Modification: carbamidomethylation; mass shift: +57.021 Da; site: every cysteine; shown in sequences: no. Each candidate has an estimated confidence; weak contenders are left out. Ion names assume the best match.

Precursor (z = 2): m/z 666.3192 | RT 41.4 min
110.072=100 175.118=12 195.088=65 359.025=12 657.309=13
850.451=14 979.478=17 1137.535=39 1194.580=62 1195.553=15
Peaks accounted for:
y1 175.12
y8 850.45
y9 979.48
y11 1137.54
y12 1194.58
b2 195.09
prec-H2O++ 657.31
immonium H 110.07
Sequence: HGSAEAAAAVYER
How sure: 90%
Calculated monoisotopic mass: 1330.6266 Da; Matched intensity: 92%; Bond coverage: 5 of 12; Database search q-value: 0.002; Protein match: Suppressor of forked domain-containing protein (CHLRE_16g670300v5, A0A2K3CUA0); Taxon: Chlamydomonas reinhardtii

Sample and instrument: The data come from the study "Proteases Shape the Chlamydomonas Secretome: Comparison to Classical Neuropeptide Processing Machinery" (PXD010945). Sample species: Chlamydomonas reinhardtii. Sample details: material: soluble secretome of mating gametes; extract: SDS-PAGE gel slice, tryptic digest. The digestion used trypsin. For these measurements the instrument was Orbitrap Fusion.